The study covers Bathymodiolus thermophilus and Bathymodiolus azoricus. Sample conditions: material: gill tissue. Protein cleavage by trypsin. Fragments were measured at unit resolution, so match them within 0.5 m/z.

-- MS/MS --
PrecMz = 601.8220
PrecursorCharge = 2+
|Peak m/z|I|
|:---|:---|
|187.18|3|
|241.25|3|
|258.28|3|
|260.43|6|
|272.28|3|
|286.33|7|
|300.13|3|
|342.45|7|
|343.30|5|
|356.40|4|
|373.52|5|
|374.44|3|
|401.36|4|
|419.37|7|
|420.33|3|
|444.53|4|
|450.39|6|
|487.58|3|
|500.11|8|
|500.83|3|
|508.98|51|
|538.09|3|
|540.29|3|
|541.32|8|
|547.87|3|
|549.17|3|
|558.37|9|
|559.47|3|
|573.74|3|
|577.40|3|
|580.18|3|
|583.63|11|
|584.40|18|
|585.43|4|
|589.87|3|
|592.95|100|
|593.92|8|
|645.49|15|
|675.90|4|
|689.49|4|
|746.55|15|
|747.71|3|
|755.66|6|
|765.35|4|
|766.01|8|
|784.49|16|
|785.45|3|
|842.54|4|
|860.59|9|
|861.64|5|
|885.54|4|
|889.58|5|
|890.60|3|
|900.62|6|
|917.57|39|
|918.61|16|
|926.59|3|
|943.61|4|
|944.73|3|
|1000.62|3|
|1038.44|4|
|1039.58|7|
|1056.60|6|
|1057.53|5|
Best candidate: DAVGNTSNAIIK 0.99
Elemental formula: C50H87N15O19
Calculated mass: 1201.6303 Da
Explained intensity: 66%
Bonds covered: 9 of 11
Observed mass: 1201.629 Da
Order not shown by the fragments: D1-A2, S7-N8
Annotated peaks: b2 at 187.18; a3 at 258.28; y2 at 260.43; b3 at 286.33; b4 at 343.30; y3-NH3 at 356.40; y3 at 373.52; y4 at 444.53; y10++ at 508.98; b6-H2O at 540.29; b6-NH3 at 541.32; b6 or y5 at 558.37; precursor-H2O++ at 592.95; y6 at 645.49; y7 at 746.55; y7 M+1 at 747.71; y8-H2O at 842.54; y8 at 860.59; y8 M+1 at 861.64; y9-NH3 at 900.62; y9 at 917.57; y9 M+1 at 918.61; b10-NH3 at 926.59; b10 at 943.61; b10 M+1 at 944.73; b11-NH3 at 1039.58; b11 at 1056.60; b11 M+1 at 1057.53